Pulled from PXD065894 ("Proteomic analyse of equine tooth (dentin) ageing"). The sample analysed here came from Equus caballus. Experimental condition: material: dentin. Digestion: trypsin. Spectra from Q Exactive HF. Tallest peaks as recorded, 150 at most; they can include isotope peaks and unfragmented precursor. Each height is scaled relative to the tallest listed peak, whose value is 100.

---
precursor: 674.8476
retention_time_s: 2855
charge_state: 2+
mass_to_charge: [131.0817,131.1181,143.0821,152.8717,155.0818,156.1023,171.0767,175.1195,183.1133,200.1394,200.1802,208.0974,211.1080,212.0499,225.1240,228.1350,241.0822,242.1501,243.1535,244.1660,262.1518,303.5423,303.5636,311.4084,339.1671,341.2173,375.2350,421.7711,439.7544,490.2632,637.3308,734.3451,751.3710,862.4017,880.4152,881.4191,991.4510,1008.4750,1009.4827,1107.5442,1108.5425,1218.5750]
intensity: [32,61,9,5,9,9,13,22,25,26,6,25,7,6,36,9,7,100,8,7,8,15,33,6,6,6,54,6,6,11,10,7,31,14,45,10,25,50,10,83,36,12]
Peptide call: IQVQENFDLSR
P(correct): 99%
Formula: C58H93N17O20; Calculated mass: 1347.6783 Da; Intensity explained: 68%; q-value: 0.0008; Source protein: Protein AMBP (AMBP, A0A5F5PEG5); Taxon: Equus caballus; Observed mass: 1347.681 Da; Peptide ends: one end was not made by the enzyme; Residues the ladder does not order: I1-Q2
Peak annotations:
175.1195: y1
200.1394: internal-QV-CO
225.1240: b2-NH3
228.1350: internal-QV
242.1501: b2
243.1535: b2 isotope
262.1518: y2
341.2173: b3
375.2350: y3
490.2632: y4
637.3308: y5
734.3451: y6-NH3
751.3710: y6
862.4017: y7-H2O
880.4152: y7
881.4191: y7 isotope
991.4510: y8-NH3
1008.4750: y8
1009.4827: y8 isotope
1107.5442: y9
1108.5425: y9 isotope
1218.5750: y10-NH3